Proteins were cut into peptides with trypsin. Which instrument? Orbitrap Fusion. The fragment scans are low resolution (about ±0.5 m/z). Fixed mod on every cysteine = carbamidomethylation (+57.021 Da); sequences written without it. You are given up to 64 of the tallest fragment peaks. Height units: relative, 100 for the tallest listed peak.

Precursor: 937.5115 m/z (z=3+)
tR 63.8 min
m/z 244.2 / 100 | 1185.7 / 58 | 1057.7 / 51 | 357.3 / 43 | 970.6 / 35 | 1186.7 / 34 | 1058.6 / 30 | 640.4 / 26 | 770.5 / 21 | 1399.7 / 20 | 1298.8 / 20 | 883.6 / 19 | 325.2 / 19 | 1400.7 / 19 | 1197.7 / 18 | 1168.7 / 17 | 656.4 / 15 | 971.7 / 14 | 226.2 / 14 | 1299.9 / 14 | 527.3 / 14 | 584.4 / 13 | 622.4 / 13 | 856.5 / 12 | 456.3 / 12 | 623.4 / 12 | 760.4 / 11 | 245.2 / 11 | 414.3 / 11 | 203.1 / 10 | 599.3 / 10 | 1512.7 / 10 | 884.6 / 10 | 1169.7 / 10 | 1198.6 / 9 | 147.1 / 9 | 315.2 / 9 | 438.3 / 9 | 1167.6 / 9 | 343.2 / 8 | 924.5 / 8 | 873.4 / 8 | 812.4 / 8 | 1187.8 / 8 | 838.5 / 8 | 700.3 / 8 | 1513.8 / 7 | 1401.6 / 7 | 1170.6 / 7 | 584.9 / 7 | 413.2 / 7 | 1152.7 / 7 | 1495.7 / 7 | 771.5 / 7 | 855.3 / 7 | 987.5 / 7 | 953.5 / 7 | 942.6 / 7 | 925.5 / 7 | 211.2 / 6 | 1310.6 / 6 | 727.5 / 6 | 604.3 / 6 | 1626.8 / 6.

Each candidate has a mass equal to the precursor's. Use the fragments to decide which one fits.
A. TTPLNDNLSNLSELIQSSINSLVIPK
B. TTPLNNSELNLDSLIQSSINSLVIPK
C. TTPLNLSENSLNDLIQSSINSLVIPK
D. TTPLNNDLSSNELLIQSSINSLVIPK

C; TTPLNLSENSLNDLIQSSINSLVIPK.

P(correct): 0.99
Matched peaks:
| m/z | ion |
|---|---|
| 147.1 | y1 |
| 203.1 | b2 |
| 226.2 | y2-18 |
| 244.2 | y2 |
| 357.3 | y3 |
| 413.2 | b4 |
| 438.3 | y4-18 |
| 456.3 | y4 |
| 527.3 | b5 |
| 622.4 | b6-18 |
| 640.4 | b6 |
| 656.4 | y6 |
| 700.3 | b13(2+) |
| 727.5 | b7 |
| 770.5 | y7 |
| 771.5 | y7 M+1 |
| 838.5 | b8-18 |
| 856.5 | b8 |
| 883.6 | y8 |
| 884.6 | y8 M+1 |
| 942.6 | a9 |
| 970.6 | b9 or y9 |
| 1057.7 | y10 |
| 1058.6 | y10 M+1 |
| 1152.7 | b11-18 |
| 1167.6 | y11-18 |
| 1168.7 | y11-17 |
| 1169.7 | y11-17 M+1 |
| 1185.7 | y11 |
| 1186.7 | y11 M+1 |
| 1298.8 | y12 |
| 1299.9 | y12 M+1 |
| 1399.7 | b13 |
| 1400.7 | b13 M+1 |
| 1495.7 | b14-17 |
| 1512.7 | b14 |
| 1513.8 | b14 M+1 |